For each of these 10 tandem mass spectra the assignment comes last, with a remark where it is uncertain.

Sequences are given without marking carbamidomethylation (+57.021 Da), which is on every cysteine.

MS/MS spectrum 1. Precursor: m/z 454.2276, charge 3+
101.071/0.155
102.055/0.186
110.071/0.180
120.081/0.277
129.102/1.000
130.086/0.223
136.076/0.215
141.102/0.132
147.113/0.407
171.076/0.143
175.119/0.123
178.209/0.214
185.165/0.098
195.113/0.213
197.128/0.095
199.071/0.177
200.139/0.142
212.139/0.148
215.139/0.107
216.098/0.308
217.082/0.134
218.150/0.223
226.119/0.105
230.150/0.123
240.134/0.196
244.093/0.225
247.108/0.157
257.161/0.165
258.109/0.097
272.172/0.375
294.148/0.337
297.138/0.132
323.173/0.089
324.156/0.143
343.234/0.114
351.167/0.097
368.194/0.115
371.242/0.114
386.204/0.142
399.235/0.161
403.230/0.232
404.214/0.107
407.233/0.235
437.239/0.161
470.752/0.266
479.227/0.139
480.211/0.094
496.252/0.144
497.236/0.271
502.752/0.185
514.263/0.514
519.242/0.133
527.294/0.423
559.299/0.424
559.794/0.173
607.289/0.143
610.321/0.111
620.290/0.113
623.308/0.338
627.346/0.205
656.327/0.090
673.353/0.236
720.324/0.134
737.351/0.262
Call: not identified

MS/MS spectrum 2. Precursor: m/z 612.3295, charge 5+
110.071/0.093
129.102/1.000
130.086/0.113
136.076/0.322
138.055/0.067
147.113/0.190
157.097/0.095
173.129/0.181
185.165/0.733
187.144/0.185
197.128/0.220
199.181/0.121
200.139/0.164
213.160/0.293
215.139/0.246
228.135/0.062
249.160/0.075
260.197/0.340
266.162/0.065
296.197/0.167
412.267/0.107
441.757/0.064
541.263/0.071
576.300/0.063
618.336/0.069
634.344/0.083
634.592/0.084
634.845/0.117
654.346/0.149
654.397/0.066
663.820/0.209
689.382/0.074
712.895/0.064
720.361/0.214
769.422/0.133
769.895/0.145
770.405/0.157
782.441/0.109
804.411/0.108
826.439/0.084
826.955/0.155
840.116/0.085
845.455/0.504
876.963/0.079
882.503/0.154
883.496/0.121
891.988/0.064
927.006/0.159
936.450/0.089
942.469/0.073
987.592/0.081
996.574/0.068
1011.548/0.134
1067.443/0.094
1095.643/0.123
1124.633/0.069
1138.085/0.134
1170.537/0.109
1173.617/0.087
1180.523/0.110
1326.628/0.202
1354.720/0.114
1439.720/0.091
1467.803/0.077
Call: no confident match

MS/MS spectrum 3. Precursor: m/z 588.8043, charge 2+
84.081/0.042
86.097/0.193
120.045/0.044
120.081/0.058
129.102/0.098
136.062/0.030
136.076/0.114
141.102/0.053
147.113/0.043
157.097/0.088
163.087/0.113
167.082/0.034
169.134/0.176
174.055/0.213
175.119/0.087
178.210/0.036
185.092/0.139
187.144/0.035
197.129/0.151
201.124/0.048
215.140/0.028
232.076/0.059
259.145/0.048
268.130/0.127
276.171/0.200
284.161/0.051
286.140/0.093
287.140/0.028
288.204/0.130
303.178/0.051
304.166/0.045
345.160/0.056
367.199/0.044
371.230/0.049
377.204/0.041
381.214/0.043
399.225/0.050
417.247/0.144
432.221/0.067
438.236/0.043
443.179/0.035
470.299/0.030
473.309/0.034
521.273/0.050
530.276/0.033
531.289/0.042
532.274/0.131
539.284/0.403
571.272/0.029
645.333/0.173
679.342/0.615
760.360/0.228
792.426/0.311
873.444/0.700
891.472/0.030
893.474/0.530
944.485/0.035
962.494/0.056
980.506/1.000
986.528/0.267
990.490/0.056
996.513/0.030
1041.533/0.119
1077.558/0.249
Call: [+42.0106]-ARDFIN[+0.9840]ELR
Match probability: 0.98
Competing matches: -
PTMs: acetylation on the N-terminus and deamidation on N6
Matched intensity: 17%
Labelled peaks:
792.426  y6+
760.360  b6+
86.097  imm. L/I
645.333  b5+
417.247  y3+
532.274  y4+
288.204  y2+
175.119  y1+
120.081  imm. F

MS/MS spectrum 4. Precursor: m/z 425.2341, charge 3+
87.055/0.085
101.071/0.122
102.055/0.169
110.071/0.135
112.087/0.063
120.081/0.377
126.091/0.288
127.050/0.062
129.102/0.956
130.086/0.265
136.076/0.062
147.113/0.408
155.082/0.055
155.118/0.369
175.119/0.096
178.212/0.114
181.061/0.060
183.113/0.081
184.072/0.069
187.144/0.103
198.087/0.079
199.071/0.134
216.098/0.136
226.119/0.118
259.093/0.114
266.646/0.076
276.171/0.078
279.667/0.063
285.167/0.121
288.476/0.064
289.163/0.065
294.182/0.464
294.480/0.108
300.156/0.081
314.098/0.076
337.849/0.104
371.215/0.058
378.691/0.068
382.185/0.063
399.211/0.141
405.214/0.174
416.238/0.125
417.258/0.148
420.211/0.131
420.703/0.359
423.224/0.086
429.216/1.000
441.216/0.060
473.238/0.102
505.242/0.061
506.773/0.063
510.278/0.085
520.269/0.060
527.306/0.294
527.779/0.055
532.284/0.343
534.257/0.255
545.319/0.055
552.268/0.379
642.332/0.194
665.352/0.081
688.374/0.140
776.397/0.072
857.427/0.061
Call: unknown

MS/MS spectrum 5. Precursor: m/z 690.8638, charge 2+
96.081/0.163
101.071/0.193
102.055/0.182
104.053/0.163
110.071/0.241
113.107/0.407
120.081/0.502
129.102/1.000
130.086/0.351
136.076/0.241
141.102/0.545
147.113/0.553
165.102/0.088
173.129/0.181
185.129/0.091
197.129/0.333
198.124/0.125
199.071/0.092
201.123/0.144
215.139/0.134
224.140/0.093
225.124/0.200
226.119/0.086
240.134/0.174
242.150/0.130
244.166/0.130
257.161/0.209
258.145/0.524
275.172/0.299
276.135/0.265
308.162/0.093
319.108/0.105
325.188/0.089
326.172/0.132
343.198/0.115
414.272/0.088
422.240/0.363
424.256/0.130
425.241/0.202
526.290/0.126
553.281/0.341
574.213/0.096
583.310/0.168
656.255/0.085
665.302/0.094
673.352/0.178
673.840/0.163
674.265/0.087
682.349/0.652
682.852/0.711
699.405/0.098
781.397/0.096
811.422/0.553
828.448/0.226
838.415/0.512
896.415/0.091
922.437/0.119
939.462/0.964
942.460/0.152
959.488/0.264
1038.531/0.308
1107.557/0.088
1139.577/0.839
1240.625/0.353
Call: none found

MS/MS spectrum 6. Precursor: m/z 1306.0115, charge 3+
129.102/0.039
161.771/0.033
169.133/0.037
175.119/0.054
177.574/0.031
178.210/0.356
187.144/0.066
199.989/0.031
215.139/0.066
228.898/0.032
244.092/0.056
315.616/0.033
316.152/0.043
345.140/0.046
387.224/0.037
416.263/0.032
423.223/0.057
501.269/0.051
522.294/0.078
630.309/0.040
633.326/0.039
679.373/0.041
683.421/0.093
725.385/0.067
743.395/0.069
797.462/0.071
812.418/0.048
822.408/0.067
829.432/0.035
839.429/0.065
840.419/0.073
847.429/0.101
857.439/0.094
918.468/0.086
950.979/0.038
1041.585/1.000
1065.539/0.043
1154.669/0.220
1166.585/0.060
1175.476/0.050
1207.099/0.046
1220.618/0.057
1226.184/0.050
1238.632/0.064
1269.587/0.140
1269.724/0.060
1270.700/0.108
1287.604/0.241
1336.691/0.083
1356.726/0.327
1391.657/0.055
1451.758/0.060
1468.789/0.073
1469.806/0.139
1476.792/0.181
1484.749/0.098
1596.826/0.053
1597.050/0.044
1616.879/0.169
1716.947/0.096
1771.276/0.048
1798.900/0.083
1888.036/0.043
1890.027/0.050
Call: unknown

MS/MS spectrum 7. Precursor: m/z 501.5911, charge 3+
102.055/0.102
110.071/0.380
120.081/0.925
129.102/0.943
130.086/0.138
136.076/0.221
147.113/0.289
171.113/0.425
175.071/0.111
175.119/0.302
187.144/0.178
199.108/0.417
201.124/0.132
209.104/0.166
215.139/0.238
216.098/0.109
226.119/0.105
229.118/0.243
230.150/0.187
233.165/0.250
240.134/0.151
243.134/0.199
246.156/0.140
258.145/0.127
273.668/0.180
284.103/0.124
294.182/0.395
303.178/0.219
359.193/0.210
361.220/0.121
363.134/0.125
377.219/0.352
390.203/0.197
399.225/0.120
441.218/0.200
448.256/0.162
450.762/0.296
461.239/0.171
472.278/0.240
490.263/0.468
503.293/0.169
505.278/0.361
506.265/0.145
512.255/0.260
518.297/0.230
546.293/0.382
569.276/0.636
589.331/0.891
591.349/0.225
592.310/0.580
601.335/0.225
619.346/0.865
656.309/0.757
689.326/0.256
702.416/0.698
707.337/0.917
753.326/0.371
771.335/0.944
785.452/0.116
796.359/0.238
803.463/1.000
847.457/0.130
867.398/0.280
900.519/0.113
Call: TKELFIDSGAM[+15.9949]FK
Match probability: 0.99
Competing matches: -
PTMs: oxidation on M11
Matched intensity: 55%
Labelled peaks:
771.335  y7+
129.102  y1-H2O+
120.081  imm. F
707.337  y7-CH4SO+
619.346  b5+
656.309  y6+
569.276  y5+
592.310  y6-CH4SO+
294.182  y2+
753.326  y7-H2O+
505.278  y5-CH4SO+
377.219  y3-CH4SO+
147.113  y1+
867.398  y8-NH3+
512.255  y4+
472.278  b4+
518.297  internal KELF
601.335  b5-H2O+
591.349  a5+
359.193  b3+
441.218  y3+
390.203  internal ELF
230.150  b2+
503.293  internal ELFI
448.256  y4-CH4SO+
130.086  y1-NH3+
847.457  b7+
363.134  internal SGAM[+15.9949]
216.098  internal SGA
102.055  imm. E

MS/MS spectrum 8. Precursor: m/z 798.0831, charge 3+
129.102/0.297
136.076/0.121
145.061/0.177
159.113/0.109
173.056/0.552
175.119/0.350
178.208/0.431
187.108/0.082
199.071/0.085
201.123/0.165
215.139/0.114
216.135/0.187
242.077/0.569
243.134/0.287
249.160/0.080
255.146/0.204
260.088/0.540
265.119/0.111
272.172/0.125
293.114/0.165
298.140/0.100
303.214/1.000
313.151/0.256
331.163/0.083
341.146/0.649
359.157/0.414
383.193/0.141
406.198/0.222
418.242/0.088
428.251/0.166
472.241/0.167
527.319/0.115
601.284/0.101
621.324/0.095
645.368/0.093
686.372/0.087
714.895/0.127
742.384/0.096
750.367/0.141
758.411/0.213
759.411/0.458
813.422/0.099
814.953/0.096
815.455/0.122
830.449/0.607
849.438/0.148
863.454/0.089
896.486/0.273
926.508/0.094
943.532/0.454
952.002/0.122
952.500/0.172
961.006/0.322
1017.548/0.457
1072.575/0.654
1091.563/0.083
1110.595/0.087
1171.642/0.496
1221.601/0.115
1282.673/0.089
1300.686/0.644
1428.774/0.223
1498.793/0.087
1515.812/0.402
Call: [+42.0106]-ESVIEYLSKEVELANNLDKR picked at isotope +1
Match probability: 0.99
Competing matches: -
PTMs: acetylation on the N-terminus
Matched intensity: 62%
Labelled peaks:
303.214  y2+
1072.575  y9+
1300.686  y11+
830.449  y7+
1171.642  y10+
759.411  y6+
1017.548  y17++
943.532  y8+
1515.812  y13+
175.119  y1+
961.006  y16++
243.134  internal IE
896.486  y15++
1428.774  y12+
406.198  internal IEY
758.411  y13++
216.135  internal SK
952.500  y16-NH3++
201.123  internal LS
293.114  internal EY
714.895  y12++
815.455  y14++ isotope
952.002  y16-H2O++
136.076  imm. Y
215.139  internal IE-CO
265.119  internal EY-CO
159.113  internal SV-CO
813.422  y7-NH3+
742.384  y6-NH3+
814.953  y14++
926.508  y8-NH3+
645.368  y5+
1282.673  y11-H2O+
418.242  y3+
1498.793  y13-NH3+
1110.595  y19++
1091.563  b9+
187.108  internal SV

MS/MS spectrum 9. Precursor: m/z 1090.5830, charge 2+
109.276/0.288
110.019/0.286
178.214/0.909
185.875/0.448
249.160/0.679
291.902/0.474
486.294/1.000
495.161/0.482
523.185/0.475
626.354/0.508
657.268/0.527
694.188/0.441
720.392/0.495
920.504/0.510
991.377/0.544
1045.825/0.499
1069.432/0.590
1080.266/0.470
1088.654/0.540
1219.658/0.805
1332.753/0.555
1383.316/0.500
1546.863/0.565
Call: no confident match

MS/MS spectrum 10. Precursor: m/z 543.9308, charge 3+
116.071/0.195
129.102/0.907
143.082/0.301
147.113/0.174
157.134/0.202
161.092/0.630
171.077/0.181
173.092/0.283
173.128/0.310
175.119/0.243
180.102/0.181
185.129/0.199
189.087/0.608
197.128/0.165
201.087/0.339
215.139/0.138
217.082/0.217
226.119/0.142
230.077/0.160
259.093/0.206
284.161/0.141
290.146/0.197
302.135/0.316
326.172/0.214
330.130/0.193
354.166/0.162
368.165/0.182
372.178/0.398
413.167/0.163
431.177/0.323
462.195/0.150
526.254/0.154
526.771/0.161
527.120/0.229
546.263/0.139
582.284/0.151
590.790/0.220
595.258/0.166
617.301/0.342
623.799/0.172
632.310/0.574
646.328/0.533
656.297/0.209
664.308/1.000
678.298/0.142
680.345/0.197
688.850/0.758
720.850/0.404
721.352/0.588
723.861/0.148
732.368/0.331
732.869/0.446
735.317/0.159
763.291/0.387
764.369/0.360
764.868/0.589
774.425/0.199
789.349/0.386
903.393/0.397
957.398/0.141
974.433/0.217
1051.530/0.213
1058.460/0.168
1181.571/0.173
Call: TSLM[+15.9949]ENYKNNRDK picked at isotope +1
Match probability: 0.99
Competing matches: -
PTMs: oxidation on M4
Matched intensity: 47%
Labelled peaks:
664.308  y10++
129.102  y1-H2O+
688.850  y11-CH4SO++
161.092  a2+
189.087  b2+
764.868  y12++ isotope
721.352  y11++ isotope
632.310  y10-CH4SO++
646.328  y5+
732.869  y12-CH4SO++ isotope
720.850  y11++
764.369  y12++
732.368  y12-CH4SO++
590.790  y9++
1051.530  y8+
774.425  y6+
171.077  b2-H2O+
147.113  y1+
284.161  b3-H2O+

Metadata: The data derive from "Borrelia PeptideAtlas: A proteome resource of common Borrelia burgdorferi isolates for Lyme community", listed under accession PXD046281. The sample was sourced from Borreliella burgdorferi.